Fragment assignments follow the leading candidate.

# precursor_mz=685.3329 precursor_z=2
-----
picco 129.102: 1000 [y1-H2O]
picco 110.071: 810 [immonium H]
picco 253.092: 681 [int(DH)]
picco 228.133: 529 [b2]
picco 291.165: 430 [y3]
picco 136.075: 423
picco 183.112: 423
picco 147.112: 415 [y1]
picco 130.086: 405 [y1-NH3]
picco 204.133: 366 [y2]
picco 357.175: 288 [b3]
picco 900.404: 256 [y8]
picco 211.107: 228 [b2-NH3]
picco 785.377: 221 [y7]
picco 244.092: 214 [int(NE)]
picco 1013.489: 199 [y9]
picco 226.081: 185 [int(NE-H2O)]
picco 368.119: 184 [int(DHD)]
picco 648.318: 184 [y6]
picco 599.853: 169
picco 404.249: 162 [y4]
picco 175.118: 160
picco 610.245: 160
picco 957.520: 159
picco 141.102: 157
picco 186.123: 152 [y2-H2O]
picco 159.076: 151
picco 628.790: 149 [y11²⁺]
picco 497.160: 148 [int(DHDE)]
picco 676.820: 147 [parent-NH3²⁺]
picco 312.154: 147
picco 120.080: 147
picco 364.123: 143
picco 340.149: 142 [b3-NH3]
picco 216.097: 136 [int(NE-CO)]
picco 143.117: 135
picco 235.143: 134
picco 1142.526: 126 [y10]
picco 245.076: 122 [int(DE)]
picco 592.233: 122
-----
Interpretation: LNELDHDELSGK - confident
Modifications: none | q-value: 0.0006 | Cleavage: one end was not made by the enzyme

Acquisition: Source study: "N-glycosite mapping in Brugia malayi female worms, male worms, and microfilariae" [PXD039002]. Organism of origin: Brugia malayi. Cleavage enzyme: trypsin. Tandem mass spectra were obtained on Q Exactive by means of HCD fragmentation.